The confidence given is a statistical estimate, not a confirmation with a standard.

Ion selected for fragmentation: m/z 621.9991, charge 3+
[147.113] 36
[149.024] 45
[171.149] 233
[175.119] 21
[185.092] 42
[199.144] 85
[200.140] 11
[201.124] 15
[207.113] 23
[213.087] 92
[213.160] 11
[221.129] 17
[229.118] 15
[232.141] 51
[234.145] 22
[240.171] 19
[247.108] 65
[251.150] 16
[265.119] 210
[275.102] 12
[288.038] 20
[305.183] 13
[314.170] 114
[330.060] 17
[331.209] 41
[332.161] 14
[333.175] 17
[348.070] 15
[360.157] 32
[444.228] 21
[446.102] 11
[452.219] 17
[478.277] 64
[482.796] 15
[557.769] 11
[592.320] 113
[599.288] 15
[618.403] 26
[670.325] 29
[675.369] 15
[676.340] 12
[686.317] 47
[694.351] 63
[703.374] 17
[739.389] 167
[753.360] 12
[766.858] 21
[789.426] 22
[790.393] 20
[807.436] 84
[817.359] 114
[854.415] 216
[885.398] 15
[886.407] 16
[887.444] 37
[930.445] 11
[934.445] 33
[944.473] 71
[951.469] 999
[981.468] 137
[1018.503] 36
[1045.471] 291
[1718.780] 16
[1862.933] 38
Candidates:
* HLIGADSLIGPDTQIGEK, probable
Mods: none; Formula: C81H134N22O28; Theoretical neutral mass: 1862.9738 Da; Precursor mass error: +0.9 ppm; Explained intensity: 10%; Cleavages seen: 9 of 17; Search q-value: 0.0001; Protein: Translation initiation factor eIF2B subunit gamma (Eif2b3, B1AUN2); Protein positions: 350-367; Organism: Mus musculus; Order taken from the database: H1-L2, I3-S7, T13-I15, G16-E17
Labelled peaks: {"147.113": "y1", "333.175": "y3", "675.369": "y6", "790.393": "y7", "887.444": "y8", "444.228": "y8++", "944.473": "y9", "251.150": "b2", "694.351": "b7", "807.436": "b8", "676.340": "b7-H2O", "789.426": "b8-H2O"}

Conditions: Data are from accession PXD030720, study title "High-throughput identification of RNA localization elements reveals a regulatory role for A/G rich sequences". Sample species: Mus musculus. The sample: material: RNA pull-down eluate from differentiated neuronal cell lysate; extract: desthiobiotinylated RNA affinity purification. The enzyme used for digestion was trypsin. The measurements were made on Q Exactive HF. Note that fragments of known charge are reported as if singly charged.